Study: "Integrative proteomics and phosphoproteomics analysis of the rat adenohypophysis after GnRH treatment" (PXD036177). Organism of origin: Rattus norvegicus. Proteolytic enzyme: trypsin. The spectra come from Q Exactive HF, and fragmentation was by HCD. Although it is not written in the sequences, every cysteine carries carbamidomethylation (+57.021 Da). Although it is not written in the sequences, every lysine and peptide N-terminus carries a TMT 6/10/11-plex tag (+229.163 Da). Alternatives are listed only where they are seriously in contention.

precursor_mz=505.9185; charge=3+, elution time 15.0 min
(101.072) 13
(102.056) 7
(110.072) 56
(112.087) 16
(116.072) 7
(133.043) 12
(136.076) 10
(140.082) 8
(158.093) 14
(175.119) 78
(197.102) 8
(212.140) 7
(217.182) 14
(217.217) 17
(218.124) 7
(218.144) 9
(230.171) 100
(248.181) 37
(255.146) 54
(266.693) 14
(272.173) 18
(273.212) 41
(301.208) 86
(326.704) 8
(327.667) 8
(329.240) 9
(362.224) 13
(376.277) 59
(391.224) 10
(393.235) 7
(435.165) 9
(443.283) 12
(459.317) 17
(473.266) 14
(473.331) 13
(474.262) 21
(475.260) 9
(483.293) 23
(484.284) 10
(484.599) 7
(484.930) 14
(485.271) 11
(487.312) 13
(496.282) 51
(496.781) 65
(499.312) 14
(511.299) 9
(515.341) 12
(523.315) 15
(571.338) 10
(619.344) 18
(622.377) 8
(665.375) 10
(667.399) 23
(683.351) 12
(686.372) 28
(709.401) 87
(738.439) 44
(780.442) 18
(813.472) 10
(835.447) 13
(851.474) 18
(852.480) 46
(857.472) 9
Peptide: VNQDM(+15.99)CM(+15.99)K
Certainty: strong, 90%
Modifications: oxidation on M5 and oxidation on M7; Bond coverage: 7 of 7; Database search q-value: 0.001; Source protein: Lambda-crystallin homolog (Cryl1, Q811X6); Residues: 280-287; Species: Rattus norvegicus; Order not fixed by the main ion series: none
Identified fragments: 101.072 Imm-Q, 133.043 Imm-C(cam), 230.171 cleaved tag, 329.240 b1+, 376.277 y1+, 443.283 b2+, 459.317 y2-CH4SO+, 523.315 y2+, 571.338 b3+, 619.344 y3-CH4SO+, 683.351 y3+, 686.372 b4+